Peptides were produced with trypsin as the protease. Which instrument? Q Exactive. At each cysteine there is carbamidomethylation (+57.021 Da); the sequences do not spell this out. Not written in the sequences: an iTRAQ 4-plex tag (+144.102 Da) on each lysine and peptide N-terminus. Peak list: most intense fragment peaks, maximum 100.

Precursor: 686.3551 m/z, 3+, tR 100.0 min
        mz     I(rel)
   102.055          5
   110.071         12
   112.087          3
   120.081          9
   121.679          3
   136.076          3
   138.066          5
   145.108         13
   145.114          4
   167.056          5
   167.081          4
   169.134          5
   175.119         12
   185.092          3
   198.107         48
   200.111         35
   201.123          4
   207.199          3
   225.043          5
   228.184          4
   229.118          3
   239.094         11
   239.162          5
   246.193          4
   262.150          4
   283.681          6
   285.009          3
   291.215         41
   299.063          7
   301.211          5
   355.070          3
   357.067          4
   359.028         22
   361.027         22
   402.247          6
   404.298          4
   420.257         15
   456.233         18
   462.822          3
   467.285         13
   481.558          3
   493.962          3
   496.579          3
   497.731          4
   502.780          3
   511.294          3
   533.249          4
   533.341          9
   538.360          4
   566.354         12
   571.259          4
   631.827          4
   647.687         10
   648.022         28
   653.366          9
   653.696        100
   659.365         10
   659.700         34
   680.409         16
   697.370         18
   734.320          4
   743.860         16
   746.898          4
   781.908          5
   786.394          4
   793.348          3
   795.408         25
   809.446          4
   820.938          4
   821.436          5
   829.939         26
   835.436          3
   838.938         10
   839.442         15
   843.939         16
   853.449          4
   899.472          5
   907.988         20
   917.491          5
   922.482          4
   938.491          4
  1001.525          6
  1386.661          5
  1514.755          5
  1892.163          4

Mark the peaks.
291.22 (y1 +K), 420.26 (y2 +E), 533.34 (y3 +L), 680.41 (y4 +F), 809.45 (y5 +E), 938.49 (y6 +E), 697.37 (y10 2+), 746.90 (y11 2+ +V), 301.21 (b1 +R), 402.25 (y2-H2O), 829.94 (y13-H3PO4 2+), 467.29 (b3-H3PO4), 566.35 (b4-H3PO4), 283.68 (b4-H3PO4 2+), 511.29 (b8-H3PO4 2+), 653.70 (p-H3PO4 3+), 102.06 (imm(E)), 112.09 (imm(R-NH3)), 120.08 (imm(F)), 145.11 (tag ion)

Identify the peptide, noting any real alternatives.
RPS[Phospho]VPMAREEFLEK, 0.99